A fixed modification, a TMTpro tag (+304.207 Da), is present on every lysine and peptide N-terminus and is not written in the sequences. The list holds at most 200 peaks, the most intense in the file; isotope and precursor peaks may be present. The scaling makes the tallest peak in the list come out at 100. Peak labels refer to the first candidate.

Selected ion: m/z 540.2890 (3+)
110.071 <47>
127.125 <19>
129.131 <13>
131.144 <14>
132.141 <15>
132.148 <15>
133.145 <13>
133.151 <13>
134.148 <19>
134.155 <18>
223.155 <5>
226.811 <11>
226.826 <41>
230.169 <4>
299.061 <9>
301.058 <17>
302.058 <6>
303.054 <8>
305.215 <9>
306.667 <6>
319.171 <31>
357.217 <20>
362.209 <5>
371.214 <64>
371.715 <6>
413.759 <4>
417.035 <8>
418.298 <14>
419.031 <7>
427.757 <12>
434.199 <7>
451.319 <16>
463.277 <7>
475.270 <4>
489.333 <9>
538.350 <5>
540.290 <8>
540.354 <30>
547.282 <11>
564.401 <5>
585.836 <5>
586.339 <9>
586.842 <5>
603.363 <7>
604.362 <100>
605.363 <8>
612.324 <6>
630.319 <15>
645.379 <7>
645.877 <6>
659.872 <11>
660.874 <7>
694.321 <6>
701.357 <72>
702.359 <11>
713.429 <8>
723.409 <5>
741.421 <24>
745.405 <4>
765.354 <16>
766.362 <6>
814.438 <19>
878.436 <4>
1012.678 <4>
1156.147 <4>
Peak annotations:
604.362 b3
701.357 y7-CH4SO
371.214 b4++
110.071 Imm-H
319.171 y3
741.421 b4
814.438 y8-CH4SO
134.148 reporter
127.125 reporter
134.155 reporter
765.354 y7
630.319 y6-CH4SO
132.148 reporter
132.141 reporter
131.144 reporter
418.298 b1
129.131 reporter
133.151 reporter
133.145 reporter
427.757 b5++
702.359 y7-CH4SO iso1
547.282 y5
305.215 tag ion
489.333 b2
540.290 p+++
605.363 b3 iso1
713.429 a4
434.199 y4
463.277 b6++
371.715 b4++ iso1
766.362 y7 iso1
694.321 y6
723.409 b4-H2O
362.209 b4-H2O++
878.436 y8
Peptide call: IADHIAM(+15.99)LDSGR - 99%
Modifications: oxidation on M7 | Formula: C62[13C]7H116N18[15N]2O22S | Precursor error: -1.1 ppm | Cleavages seen: 9 of 11 | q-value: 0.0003 | Source protein: ABC-type organic solvent transport system ATP-binding protein (Bd3121, Q6MIN2) | Protein positions: 214-225 | Organism: Bdellovibrio bacteriovorus | Order taken from the database: S10-R12

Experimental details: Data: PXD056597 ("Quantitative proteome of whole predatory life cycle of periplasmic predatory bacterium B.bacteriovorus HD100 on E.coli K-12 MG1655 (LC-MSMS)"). Material from Bdellovibrio bacteriovorus HD100 was analysed. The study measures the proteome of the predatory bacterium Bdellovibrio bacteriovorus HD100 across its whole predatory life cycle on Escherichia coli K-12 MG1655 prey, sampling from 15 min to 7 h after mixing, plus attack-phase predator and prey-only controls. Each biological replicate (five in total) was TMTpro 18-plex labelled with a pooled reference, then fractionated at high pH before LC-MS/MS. Experimental condition: strain: HD100 and K-12 MG1655; material: cell pellet; genotype: wild type; medium: Ca/HEPES buffer. Cleavage enzyme: trypsin. The instrument used was Orbitrap Fusion Lumos.